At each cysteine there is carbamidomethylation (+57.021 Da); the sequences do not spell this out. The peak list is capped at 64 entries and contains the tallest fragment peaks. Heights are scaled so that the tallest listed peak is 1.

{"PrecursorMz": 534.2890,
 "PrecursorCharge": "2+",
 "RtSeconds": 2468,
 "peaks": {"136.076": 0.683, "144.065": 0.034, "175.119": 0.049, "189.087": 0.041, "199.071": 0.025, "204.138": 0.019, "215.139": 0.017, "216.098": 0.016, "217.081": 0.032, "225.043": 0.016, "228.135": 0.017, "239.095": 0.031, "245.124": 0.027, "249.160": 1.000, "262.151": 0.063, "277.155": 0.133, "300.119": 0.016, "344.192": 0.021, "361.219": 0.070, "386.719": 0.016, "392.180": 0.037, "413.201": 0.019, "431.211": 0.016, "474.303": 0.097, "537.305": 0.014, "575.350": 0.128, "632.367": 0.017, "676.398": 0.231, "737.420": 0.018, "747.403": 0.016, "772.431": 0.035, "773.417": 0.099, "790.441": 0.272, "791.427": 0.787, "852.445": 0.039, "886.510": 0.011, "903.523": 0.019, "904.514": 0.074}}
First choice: YIN(+0.98)TTLVSR
Confidence in the match: 99%
Modifications: deamidation on N3
Theoretical neutral mass: 1066.5659 Da
Share of listed intensity explained: 85%
Organism: Homo sapiens
Measured neutral mass: 1066.563 Da
Order taken from the database: none
Peak annotations: immonium Y at 136.076; y1+ at 175.119; internal-N(+0.98)T-CO at 189.087; internal-N(+0.98)T-H2O at 199.071; internal-TL at 215.139; internal-N(+0.98)T at 217.081; y2-NH3+ at 245.124; a2+ at 249.160; y2+ at 262.151; b2+ at 277.155; y3-NH3+ at 344.192; y3+ at 361.219; b3+ at 392.180; internal-IN(+0.98)TT at 431.211; y4+ at 474.303; y5+ at 575.350; y6+ at 676.398; y7-H2O+ at 773.417; y7+ at 791.427; y8+ at 904.514

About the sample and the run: The sample analysed here came from Homo sapiens. Conditions of this sample: method: LC-MS/MS Q Exactive. The proteins were cleaved with trypsin. Peptides were fragmented with HCD.